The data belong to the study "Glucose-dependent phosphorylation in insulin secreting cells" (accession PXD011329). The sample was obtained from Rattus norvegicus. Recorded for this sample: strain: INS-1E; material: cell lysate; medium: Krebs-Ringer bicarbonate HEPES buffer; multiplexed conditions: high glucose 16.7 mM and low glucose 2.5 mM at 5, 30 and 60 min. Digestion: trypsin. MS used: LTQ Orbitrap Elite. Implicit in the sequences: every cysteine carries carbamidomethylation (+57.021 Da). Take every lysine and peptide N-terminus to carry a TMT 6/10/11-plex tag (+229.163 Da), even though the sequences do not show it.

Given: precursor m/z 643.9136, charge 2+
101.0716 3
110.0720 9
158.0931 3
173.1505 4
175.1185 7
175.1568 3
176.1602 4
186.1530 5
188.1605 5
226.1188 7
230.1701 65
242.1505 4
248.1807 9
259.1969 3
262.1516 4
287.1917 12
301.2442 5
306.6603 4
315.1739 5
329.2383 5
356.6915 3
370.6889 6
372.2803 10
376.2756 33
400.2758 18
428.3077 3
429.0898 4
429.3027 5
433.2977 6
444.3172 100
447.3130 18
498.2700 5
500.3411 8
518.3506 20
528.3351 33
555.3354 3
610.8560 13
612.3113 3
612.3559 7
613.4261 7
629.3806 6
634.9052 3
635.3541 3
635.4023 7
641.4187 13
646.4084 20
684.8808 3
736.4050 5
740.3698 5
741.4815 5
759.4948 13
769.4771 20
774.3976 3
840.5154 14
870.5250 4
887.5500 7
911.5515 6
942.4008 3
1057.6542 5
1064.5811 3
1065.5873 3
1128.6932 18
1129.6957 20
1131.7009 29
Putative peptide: GLQIQAAK (prob. 99%)
Residues the ladder does not order: none
Annotation:
imm(Q)	101.07
whole tag	230.17
a1	259.20
b1	287.19
a2	372.28
y1	376.28
b2	400.28
y2-H2O	429.30
y2	447.31
a3	500.34
y3	518.35
b3	528.34
a4	613.43
y4-NH3	629.38
precursor-H2O 2+	634.91
precursor-NH3 2+	635.40
b4	641.42
y4	646.41
a5	741.48
y5	759.49
b5	769.48
b6	840.52
y6-NH3	870.53
y6	887.55
b7	911.55